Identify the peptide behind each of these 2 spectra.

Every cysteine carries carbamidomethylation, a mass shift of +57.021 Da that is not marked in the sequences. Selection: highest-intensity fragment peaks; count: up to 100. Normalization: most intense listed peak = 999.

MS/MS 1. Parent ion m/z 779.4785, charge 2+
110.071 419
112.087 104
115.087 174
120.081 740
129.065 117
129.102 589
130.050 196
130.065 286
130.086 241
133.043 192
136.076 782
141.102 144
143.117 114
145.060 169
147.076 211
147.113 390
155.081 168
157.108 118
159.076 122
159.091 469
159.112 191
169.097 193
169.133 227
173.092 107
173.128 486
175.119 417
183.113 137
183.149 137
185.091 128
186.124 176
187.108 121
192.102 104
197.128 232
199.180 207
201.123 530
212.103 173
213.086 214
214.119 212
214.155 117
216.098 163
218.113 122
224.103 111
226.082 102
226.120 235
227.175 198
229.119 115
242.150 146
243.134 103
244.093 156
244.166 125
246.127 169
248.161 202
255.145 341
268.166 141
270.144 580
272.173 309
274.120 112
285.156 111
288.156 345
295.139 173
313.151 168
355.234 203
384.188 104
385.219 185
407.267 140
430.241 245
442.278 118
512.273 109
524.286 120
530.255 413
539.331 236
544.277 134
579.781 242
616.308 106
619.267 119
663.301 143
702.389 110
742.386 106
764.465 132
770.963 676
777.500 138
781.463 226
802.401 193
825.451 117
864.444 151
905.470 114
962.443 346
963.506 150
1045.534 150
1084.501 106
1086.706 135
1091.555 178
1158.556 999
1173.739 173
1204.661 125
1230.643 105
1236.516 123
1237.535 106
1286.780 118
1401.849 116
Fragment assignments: 175.12 (y1), 272.17 (y2), 777.50 (y7), 1086.71 (y10), 1173.74 (y11), 1401.85 (y13), 385.22 (b3), 781.46 (b7), 1286.78 (b12), 157.11 (y1-H2O), 255.15 (y2-NH3), 770.96 (precursor-NH3^2), 112.09 (imm(R-NH3))
Proposed peptide: RVESPVLPPVLVPR
Probability correct: 90%
Could also be: none found
Molecular formula: C72H124N20O18
Stretches of unproven order: V2-E3, P5-L7, P8-V12
Another precursor seems to contribute: SLSLPVCSVADSAPR [z=2] - 201.12 (b2), 288.16 (b3), 430.24 (y4), 616.31 (y6), 802.40 (y8), 962.44 (y9), 1158.56 (y11)

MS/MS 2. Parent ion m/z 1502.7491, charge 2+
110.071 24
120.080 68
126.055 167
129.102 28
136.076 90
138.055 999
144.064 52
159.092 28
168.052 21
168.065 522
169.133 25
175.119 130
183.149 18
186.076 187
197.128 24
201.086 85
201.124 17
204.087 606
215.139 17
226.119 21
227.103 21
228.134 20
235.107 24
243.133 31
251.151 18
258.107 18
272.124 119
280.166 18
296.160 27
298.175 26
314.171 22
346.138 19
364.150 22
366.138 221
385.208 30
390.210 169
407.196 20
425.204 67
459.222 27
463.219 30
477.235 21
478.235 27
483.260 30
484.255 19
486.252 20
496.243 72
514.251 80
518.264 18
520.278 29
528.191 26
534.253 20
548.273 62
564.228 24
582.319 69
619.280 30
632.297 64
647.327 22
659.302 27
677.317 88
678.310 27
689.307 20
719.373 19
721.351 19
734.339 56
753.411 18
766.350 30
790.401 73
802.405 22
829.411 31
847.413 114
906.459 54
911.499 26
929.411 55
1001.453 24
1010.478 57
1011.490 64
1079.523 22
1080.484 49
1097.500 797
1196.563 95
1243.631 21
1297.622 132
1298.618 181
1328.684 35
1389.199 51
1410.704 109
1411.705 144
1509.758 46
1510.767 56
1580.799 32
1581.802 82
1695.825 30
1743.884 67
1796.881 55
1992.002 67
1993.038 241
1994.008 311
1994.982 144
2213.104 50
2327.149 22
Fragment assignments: 175.12 (y1), 390.21 (y3), 619.28 (y5), 766.35 (y6), 929.41 (y7), 1097.50 (y9), 1196.56 (y10), 1297.62 (y11), 1410.70 (y12), 1509.76 (y13), 1580.80 (y14), 1080.48 (y9-NH3), 1243.63 (y22-NH3^2), 272.12 (internal AEA), 280.17 (internal TVP-H2O), 298.18 (internal TVP), 346.14 (internal EAY-H2O), 364.15 (internal EAY), 477.24 (internal EAYL), 110.07 (imm(H)), 120.08 (imm(F)), 136.08 (imm(Y)), 1298.62 (y11 M+1), 1411.71 (y12 M+1), 1510.77 (y13 M+1)
Proposed peptide: ETAEAYLGQPVKHAVITVPAYFNDSQR
Probability correct: 90%
Could also be: none found
Molecular formula: C135H206N36O42
Stretches of unproven order: E1-H13, P19-A20, N23-D24, S25-Q26

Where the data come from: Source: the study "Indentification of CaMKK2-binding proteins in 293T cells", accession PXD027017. The specimen is from Homo sapiens. Affinity pull-down of Flag-tagged CaMKK2 from 293T cells under cystine starvation to identify CaMKK2-binding proteins. Flag-CaMKK2 immunoprecipitate is compared with an empty vector Flag control. Flag immunoprecipitation from 293T cells overexpressing Flag-EV or Flag-CaMKK2; SDS-PAGE separation, in-gel digestion, peptide extraction; LC-MS/MS on Q Exactive; Proteome Discoverer 2.1. Recorded for this sample: strain: HEK293T; material: cells; genotype: overexpression of Flag-CaMKK2; treatment: pull-down with bait Flag-CaMKK2; extract: anti-Flag immunoprecipitate. The protease here was trypsin. Setup: Q Exactive, HCD.